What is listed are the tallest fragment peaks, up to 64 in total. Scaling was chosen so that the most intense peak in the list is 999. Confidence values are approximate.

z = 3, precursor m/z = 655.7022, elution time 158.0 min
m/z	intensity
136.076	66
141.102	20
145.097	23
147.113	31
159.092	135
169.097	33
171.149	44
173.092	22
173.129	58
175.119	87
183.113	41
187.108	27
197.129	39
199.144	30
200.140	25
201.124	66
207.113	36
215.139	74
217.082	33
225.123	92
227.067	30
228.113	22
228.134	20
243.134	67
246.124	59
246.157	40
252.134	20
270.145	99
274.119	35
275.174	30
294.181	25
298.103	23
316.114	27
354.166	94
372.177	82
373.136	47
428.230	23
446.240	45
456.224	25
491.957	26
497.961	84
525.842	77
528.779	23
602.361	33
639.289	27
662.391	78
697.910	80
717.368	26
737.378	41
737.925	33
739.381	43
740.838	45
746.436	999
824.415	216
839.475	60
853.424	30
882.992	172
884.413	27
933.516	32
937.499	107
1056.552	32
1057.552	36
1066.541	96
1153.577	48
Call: VTSWPATGDVTLRPLPVR
ID confidence: 90%
Molecular formula: C89H145N25O25; Calculated mass: 1964.0843 Da; Intensity explained: 55%; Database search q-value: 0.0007; Protein match: Tyrosine-protein phosphatase 10D (Ptp10D, P35992); Location: 392-409; Taxon: Drosophila melanogaster; Residues the ladder does not order: T7-D9, V10-V17
Ion assignments: int(PA-CO) = 141.10, int(AT-CO) = 145.10, W immonium = 159.09, int(PA) = 169.10, int(AT) = 173.09, a2 = 173.13, y1 = 175.12, b2-H2O = 183.11, int(PV) = 197.13, b2 = 201.12, int(TL) = 215.14, int(SW-CO) = 246.12, b3-H2O = 270.15, int(SW) = 274.12, b4-H2O = 456.22, y9(2+) = 525.84, y12(2+) = 662.39, y13(2+) = 697.91, y14-NH3(2+) = 737.93, y14(2+) = 746.44, y15(2+) = 839.48, y16(2+) = 882.99, y17(2+) = 933.52

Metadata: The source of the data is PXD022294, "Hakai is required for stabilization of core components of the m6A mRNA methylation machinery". Source organism: Drosophila melanogaster. Conditions of this sample: strain: S2R+; material: cells; genotype: control knockdown (lacZ dsRNA). Protease: trypsin. Which instrument and fragmentation? Q Exactive Plus and HCD.